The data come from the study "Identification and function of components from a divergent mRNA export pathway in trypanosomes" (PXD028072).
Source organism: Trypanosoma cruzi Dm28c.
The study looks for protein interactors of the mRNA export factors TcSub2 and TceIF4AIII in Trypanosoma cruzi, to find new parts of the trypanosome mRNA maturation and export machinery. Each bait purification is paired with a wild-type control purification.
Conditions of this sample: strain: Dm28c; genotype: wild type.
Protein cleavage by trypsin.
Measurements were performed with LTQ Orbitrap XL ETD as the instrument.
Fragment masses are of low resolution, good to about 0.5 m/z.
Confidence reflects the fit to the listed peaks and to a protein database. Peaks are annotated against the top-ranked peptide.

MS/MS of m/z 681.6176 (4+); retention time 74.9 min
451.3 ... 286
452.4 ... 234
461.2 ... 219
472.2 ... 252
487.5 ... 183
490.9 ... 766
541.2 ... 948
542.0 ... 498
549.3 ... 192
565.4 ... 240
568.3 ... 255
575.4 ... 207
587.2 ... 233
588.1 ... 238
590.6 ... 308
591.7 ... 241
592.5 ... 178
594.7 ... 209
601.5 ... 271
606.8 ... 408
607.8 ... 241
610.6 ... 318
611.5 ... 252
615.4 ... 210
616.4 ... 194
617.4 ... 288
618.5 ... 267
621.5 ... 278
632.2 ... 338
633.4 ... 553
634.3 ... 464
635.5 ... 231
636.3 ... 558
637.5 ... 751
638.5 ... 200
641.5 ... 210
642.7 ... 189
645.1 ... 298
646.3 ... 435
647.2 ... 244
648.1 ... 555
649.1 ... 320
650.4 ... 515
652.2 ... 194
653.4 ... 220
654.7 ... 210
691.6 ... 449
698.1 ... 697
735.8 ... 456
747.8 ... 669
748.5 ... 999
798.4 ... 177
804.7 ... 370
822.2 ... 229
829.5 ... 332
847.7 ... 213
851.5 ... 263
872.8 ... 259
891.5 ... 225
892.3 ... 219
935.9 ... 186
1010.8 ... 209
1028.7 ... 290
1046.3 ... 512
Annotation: y6 632.2, y9^2 490.9, y12^2 648.1, y13^2 691.6, y14^2 747.8, y15^2 804.7, y17^2 891.5, y20^2 1046.3, y20^3 698.1, b6 633.4, b16^2 822.2, b17^2 872.8
Candidate: TAAYLIPLVSSILSNVTPNHQGQGSR
Confidence in the match: 99%
Calculated monoisotopic mass: 2722.4402 Da
Error: +0.4 ppm
Bond coverage: 9 of 25
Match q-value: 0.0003
Organism: Trypanosoma cruzi
Stretches of unproven order: T1-I6, P7-V9, N15-V16, P18-H20, Q21-R26